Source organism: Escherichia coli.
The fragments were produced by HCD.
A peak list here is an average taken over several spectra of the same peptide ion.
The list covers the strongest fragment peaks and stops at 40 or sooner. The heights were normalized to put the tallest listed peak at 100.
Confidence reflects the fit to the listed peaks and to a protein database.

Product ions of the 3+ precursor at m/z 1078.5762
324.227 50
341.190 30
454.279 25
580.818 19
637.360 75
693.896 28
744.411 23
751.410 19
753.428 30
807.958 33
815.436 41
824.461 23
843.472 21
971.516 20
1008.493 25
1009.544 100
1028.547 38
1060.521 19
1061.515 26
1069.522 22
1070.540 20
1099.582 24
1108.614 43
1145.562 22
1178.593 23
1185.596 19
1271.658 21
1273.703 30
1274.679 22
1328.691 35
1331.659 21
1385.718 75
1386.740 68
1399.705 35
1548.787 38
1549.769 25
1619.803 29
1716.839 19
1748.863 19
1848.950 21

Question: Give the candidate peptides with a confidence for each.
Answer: {"LPIIGIC[Carbamidomethyl]LGHQAIVEAYGGYVGQAGEILHGK": "99%"}

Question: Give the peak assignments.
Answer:
- y3, 341.190
- y4, 454.279
- y7, 753.428
- y8, 824.461
- y10, 1009.544
- y11, 1108.614
- y12, 1271.658
- y13, 1328.691
- y14, 1385.718
- y15, 1548.787
- y16, 1619.803
- y17, 1748.863
- b3, 324.227
- b12, 1273.703
- b12^2+, 637.360
- b13^2+, 693.896
- b15^2+, 807.958
- b16^2+, 843.472
- b17, 1848.950
- y14 isotope, 1386.740
- y15 isotope, 1549.769